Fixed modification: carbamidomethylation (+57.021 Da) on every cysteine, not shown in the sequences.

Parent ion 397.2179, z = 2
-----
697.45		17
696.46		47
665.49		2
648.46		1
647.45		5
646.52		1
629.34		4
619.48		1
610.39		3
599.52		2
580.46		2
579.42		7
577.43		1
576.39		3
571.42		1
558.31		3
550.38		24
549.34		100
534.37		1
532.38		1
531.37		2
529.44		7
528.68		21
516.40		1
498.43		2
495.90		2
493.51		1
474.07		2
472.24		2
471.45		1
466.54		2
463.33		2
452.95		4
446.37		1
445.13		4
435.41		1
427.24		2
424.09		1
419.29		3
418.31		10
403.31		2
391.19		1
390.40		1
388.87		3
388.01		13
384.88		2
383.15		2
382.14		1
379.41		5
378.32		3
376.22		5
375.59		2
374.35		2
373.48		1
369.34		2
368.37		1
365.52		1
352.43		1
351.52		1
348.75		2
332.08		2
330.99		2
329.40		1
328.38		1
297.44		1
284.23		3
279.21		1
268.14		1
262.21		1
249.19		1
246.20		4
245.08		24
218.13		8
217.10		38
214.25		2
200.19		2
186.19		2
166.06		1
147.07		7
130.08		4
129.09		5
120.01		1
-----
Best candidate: PFMSIAK, near certain
PTMs: none
Calculated mass: 792.4204 Da
Explained intensity: 69%
Neutral mass: 792.421 Da
Assigned peaks:
y1	147.07
y4	418.31
y5	549.34
y6	696.46
b2	245.08
b3	376.22
b4	463.33
b5	576.39
b6	647.45
y1-H2O	129.09
b4-H2O	445.13
b5-H2O	558.31
b6-H2O	629.34
a2	217.10
precursor-H2O++	388.01
y4 isotope	419.29
y5 isotope	550.38
b5 isotope	577.43
b6 isotope	648.46
y6 isotope	697.45

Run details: In terms of species, the sample is from Bacillus subtilis subsp. subtilis str. 168. Sample conditions: strain: 168 trp+; material: cells (intracellular proteins); extract: Lys-C digest; method: LTQ Orbitrap Elite, CID. Which fragmentation method? CID. Fragment tolerance: 0.5 m/z.